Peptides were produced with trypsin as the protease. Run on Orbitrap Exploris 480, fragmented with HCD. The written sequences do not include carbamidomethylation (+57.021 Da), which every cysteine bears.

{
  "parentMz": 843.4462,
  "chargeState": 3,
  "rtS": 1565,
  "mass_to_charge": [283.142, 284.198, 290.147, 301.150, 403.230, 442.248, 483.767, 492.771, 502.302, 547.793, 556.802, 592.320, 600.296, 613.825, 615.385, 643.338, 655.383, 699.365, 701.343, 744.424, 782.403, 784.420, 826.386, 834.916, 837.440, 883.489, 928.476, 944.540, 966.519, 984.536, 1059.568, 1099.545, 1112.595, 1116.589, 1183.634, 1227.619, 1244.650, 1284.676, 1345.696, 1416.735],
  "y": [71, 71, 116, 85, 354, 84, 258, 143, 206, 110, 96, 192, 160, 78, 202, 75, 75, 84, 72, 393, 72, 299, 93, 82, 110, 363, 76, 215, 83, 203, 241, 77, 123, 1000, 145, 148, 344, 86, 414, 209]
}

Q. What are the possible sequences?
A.
1. AIVKDGAEVTQATQGDTVELVLDR (very strong)

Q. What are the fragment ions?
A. 1116.59 y10, 1345.70 y12, 744.42 y6, 883.49 b9, 403.23 y3, 1244.65 y11, 784.42 b8, 483.77 b10-H2O++, 1059.57 y9, 944.54 y8, 1416.74 y13, 502.30 y4, 984.54 b10, 615.39 y5, 592.32 b12++, 1227.62 y11-NH3, 1183.63 b12, 492.77 b10++, 1112.60 b11, 290.15 y2, 837.44 p-H2O+++, 547.79 b11-H2O++, 556.80 b11++, 1284.68 b13, 301.15 int(KDG), 442.25 b9++, 966.52 b10-H2O, 613.83 y11-H2O++, 928.48 y17-H2O++, 655.38 b7, 284.20 b3

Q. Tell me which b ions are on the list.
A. b3, b7, b8, b9, b10, b11, b12 and b13.

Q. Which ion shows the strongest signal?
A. m/z 1116.589 is due to y10, that is, the last 10 residues (GDTVELVLDR), charge 1+.